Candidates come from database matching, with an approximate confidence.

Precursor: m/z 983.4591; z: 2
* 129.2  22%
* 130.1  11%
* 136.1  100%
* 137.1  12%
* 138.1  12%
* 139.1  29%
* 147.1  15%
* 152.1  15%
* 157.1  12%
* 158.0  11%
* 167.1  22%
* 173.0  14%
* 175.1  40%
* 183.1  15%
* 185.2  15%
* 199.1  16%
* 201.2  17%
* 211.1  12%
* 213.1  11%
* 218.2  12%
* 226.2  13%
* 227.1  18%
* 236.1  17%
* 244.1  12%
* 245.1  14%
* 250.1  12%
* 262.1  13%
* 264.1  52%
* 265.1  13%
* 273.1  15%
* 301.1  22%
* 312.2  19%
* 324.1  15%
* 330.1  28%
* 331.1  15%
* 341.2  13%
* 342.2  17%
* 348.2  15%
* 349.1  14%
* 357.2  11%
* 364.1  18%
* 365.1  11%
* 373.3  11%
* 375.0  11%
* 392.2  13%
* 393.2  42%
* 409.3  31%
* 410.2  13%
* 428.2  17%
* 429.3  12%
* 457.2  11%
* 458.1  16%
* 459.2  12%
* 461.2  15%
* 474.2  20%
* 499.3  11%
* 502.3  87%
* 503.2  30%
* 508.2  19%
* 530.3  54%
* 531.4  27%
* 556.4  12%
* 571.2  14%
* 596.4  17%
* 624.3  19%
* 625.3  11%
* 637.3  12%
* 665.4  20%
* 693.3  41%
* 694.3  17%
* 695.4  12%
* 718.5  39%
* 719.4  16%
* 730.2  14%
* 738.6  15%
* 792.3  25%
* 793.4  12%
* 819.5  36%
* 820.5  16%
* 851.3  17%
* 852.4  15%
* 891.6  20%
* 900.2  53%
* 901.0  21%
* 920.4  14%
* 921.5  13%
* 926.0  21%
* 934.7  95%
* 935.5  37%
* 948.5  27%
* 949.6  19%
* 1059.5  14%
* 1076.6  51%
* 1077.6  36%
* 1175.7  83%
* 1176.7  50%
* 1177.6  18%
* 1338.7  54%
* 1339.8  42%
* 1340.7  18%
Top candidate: S[Phospho]PPEHYVQETPLVFSR (99%)
Mods: phosphorylation on S1
Intensity explained: 50%
Protein's organism: Mus musculus
Residues the ladder does not order: P2-E4, P11-L12
What each peak is: 136.1 is immonium Y, 934.7 is p-98^2+, 1175.7 is y(10), 530.3 is b(5)-98, 1338.7 is y(11), 900.2 is y(15)^2+, 264.1 is b(3)-98, 1076.6 is y(9), 1176.7 is y(10) M+1, 393.2 is b(4)-98, 1339.8 is y(11) M+1, 693.3 is b(6)-98, 175.1 is y(1), 718.5 is y(6), 1077.6 is y(9) M+1, 819.5 is y(7), 409.3 is y(3), 948.5 is y(8), 792.3 is b(7)-98, 167.1 is b(2)-98, 508.2 is y(4), 949.6 is y(8) M+1, 694.3 is b(6)-98 M+1, 719.4 is y(6) M+1, 820.5 is y(7) M+1, 738.6 is y(12)^2+, 1059.5 is y(9)-17, 920.4 is b(8)-98, 245.1 is y(2)-17, 392.2 is y(3)-17, 262.1 is y(2), 793.4 is b(7)-98 M+1, 157.1 is y(1)-18

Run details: organism=Mus musculus. Spectrometer: Orbitrap Fusion Lumos. Fragment tolerance: 0.5 m/z.